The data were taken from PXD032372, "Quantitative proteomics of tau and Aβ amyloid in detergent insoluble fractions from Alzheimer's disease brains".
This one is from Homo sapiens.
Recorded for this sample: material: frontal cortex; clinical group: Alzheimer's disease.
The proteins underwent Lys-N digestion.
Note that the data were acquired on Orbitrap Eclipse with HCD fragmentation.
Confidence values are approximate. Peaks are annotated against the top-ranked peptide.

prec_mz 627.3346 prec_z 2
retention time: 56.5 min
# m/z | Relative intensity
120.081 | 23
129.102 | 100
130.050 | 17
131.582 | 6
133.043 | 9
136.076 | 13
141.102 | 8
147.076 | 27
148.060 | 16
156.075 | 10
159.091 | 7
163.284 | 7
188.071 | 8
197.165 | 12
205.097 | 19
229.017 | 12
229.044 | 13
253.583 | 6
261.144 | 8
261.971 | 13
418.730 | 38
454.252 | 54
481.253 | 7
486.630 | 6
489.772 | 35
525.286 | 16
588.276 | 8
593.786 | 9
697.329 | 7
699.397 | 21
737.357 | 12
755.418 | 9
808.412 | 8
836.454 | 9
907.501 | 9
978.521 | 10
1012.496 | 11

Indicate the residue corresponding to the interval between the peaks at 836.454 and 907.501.
For a gap of 71.047, the match is alanine (A), with residue mass 71.037.

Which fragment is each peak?
205.097 y_1 +W | 1012.496 y_10 | 699.397 b_7 | 836.454 b_8 +H | 418.730 b_8²⁺ | 907.501 b_9 +A | 454.252 b_9²⁺ | 978.521 b_10 +A | 489.772 b_10²⁺ | 525.286 b_11²⁺ +A | 481.253 b_10-NH3²⁺ | 159.091 imm(W)

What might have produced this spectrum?
KLGDTALHAAAW
Confidence in the match: 99%

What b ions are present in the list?
b7, b8, b9, b10 and b11.